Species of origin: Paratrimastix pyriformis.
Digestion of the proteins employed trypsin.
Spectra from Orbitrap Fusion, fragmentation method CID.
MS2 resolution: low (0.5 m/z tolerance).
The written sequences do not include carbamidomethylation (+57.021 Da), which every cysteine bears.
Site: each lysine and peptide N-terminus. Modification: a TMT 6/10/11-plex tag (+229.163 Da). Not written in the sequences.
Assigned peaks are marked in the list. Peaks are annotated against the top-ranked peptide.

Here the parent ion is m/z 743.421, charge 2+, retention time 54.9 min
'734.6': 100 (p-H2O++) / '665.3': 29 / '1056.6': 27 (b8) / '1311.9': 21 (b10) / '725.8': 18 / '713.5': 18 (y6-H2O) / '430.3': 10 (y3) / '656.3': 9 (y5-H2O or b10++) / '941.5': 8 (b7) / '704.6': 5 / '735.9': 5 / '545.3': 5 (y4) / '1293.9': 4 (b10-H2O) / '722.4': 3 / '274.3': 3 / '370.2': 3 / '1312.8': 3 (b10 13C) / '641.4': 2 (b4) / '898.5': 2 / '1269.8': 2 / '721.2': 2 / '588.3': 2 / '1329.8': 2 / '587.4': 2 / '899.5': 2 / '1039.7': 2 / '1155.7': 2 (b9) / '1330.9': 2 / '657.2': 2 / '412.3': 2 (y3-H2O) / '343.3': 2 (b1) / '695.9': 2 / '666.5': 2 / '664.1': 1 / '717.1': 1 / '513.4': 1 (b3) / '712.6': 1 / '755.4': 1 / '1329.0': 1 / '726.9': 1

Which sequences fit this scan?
{"LGLQNGEDVRR": 0.99}

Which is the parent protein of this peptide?
Acetyl-CoA synthetase (PAPYR_1269, A0ABQ8UX06), residues 685 to 695.